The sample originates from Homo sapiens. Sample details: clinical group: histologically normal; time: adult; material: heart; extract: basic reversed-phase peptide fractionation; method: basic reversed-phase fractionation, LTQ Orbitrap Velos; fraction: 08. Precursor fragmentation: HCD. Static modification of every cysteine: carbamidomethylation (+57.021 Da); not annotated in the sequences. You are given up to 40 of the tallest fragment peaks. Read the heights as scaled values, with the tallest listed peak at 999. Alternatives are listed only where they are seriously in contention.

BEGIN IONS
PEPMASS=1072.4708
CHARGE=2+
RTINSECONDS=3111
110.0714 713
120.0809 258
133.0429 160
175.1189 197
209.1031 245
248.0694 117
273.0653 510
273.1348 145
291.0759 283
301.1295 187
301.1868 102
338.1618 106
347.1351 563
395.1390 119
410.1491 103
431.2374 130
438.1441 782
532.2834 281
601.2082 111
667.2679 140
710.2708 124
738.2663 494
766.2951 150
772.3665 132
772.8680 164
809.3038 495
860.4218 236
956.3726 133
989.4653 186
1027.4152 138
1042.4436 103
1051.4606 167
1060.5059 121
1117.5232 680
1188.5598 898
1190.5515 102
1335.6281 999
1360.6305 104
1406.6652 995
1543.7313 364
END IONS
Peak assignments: 110.0714 = immonium H, 120.0809 = immonium F, 133.0429 = immonium C(cam), 175.1189 = y1, 209.1031 = int(HA), 273.0653 = b2-H2O, 273.1348 = int(YH-CO), 291.0759 = b2, 301.1295 = int(YH), 410.1491 = a3, 431.2374 = y4, 438.1441 = b3, 532.2834 = y5, 601.2082 = b4, 710.2708 = a5, 738.2663 = b5, 772.3665 = y15 2+, 772.8680 = y15 2+ iso1, 809.3038 = b6, 860.4218 = y8, 956.3726 = b7, 989.4653 = y9, 1027.4152 = b8, 1060.5059 = y10, 1117.5232 = y11, 1188.5598 = y12, 1335.6281 = y13, 1406.6652 = y14, 1543.7313 = y15
Top hit: (carb)-SCFYHAFAGAEQAETAANR
Chance of being right: 99%
Formula: C91H130N28O31S | Precursor mass error: +4.3 ppm | Explained intensity: 85% | Order not fixed by the main ion series: S1-C2, Q12-E14, A16-N18